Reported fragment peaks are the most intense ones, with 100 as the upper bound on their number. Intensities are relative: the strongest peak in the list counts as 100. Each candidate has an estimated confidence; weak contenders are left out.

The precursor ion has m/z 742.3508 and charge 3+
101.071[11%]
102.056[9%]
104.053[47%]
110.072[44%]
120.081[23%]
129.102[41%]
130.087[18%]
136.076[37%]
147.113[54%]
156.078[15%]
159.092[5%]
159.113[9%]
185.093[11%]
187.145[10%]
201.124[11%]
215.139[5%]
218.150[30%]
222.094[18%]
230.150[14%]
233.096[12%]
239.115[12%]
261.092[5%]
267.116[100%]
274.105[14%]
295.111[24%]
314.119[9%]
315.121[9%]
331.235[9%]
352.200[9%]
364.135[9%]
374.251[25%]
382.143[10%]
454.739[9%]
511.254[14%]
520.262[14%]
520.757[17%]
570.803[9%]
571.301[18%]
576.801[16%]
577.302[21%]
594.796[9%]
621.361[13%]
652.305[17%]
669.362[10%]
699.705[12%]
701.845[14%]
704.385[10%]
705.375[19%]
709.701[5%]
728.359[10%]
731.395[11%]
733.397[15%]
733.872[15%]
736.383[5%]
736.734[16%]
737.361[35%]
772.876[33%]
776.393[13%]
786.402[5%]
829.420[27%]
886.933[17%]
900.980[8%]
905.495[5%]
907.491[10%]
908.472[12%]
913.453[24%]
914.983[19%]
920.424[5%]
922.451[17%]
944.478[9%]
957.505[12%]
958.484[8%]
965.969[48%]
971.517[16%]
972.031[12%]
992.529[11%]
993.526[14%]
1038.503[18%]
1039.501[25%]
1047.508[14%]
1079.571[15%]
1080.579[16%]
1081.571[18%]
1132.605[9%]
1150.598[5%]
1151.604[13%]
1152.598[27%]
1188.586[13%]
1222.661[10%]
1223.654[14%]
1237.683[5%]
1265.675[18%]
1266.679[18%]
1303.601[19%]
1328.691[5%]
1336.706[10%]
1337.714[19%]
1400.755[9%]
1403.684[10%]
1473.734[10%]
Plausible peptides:
  MYSADLAAVDFQHASEDARK: confident
PTMs: none
Formula: C95H145N27O33S
Monoisotopic mass: 2224.0219 Da
Precursor mass error: +3.9 ppm
Species: Mus musculus
Precursor neutral mass: 2224.031 Da
Residues whose order the peaks leave open: F11-Q12, A14-D17, A18-R19
Marked peaks: 101.071 [Q immonium] | 102.056 [E immonium] | 104.053 [M immonium] | 110.072 [H immonium] | 120.081 [F immonium] | 129.102 [y1-H2O] | 130.087 [y1-NH3] | 136.076 [Y immonium] | 147.113 [y1] | 267.116 [a2] | 274.105 [int(SAD)] | 295.111 [b2] | 364.135 [b3-H2O] | 374.251 [y3] | 382.143 [b3] | 594.796 [y10²⁺] | 652.305 [y11²⁺] | 701.845 [y12²⁺] | 728.359 [y13-H2O²⁺] | 737.361 [y13²⁺] | 772.876 [y14²⁺] | 776.393 [y7] | 829.420 [y15²⁺] | 886.933 [y16²⁺] | 913.453 [y8] | 922.451 [b9] | 965.969 [y18²⁺] | 1038.503 [y19-H2O²⁺] | 1047.508 [y19²⁺] | 1188.586 [y10] | 1303.601 [y11] | 1473.734 [y13]

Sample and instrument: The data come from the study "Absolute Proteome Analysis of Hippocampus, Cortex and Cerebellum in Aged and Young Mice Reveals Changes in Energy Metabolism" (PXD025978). Taxon: Mus musculus. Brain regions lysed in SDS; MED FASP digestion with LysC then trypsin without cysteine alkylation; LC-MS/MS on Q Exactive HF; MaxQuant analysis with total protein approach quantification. Recorded for this sample: strain: C57BL/10J; extract: SDS lysate, MED FASP LysC and trypsin digest. Digestion: trypsin. Which instrument and fragmentation? Q Exactive HF and HCD.